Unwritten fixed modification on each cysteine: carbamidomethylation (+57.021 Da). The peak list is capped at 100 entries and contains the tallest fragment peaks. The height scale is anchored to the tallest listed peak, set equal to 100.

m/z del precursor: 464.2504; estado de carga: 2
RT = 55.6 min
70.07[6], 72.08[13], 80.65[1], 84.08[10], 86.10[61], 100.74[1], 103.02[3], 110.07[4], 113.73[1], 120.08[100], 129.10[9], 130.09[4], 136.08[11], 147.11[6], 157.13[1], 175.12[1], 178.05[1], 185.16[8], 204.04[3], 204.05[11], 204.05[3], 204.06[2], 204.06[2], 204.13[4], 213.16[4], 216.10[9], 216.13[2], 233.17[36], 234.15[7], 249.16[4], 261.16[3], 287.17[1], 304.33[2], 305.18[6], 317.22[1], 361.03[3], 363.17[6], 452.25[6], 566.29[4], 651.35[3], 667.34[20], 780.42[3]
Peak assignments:
84.08	imm K-NH3
86.10	imm L/I
120.08	imm F
129.10	y_1-H2O
130.09	y_1-NH3
147.11	y_1
216.10	int TN
216.13	y_2-H2O
233.17	a_2
234.15	y_2
261.16	b_2
287.17	y_3-H2O
305.18	y_3
363.17	int TNF
452.25	y_4
566.29	y_5
667.34	y_6
780.42	y_7
Match: FLTNFASK
Match probability: 99%
Modifications: none | Monoisotopic mass: 926.4862 Da | Error: +0.1 ppm | Share of listed intensity explained: 76% | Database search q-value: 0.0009 | Precursor neutral mass: 926.486 Da

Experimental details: Proteolysis: trypsin. Data were collected on Q Exactive.